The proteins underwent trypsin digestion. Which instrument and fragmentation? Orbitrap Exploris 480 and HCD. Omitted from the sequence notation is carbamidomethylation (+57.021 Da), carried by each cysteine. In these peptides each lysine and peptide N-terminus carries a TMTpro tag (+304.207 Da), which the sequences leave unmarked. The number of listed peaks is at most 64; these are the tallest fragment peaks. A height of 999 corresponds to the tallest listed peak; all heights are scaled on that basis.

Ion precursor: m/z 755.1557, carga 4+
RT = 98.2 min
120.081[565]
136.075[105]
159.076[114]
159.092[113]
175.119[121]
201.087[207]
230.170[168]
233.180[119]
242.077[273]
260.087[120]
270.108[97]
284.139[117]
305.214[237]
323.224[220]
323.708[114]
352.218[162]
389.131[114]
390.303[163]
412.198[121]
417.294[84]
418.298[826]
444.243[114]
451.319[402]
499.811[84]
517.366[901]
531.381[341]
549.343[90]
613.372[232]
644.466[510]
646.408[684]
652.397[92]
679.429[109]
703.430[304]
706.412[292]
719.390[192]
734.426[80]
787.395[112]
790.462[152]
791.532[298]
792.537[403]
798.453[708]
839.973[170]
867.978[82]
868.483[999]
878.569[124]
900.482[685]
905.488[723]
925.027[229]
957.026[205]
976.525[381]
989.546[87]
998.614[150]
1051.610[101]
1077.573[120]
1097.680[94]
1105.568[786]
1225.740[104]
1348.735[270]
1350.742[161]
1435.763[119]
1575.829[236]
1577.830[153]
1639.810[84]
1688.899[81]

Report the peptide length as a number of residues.
It contains 21 residues.

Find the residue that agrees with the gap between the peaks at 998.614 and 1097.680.
The residue matching the gap of 99.066 is valine (V), residue mass 99.068.

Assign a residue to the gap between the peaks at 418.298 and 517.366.
The observed gap, 99.068, agrees with the residue mass of valine (V), 99.068.

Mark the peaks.
y1	451.32
y5	998.61
y5^2	499.81
y6	1097.68
y6^2	549.34
y7	1225.74
y7^2	613.37
y8^2	706.41
y10^2	798.45
y12^2	900.48
y13^2	957.03
b1	418.30
b2	517.37
b3	646.41
b4	703.43
b5	790.46
b6	905.49
b7	976.53
b8	1105.57
y12-64^2	868.48
y13-64^2	925.03
a1	390.30
a8	1077.57
AE internal	201.09
GSD-18 internal	242.08
GSD internal	260.09
PW internal	284.14
EGSD internal	389.13
PWQ internal	412.20
immonium F	120.08
immonium W	159.09
tag ion	305.21

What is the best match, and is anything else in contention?
IVEGSDAEIGM(+15.99)SPWQVMLFRK
Probability correct: 99%
Competing matches: none

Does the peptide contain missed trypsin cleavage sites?
The peptide has 1, after R20.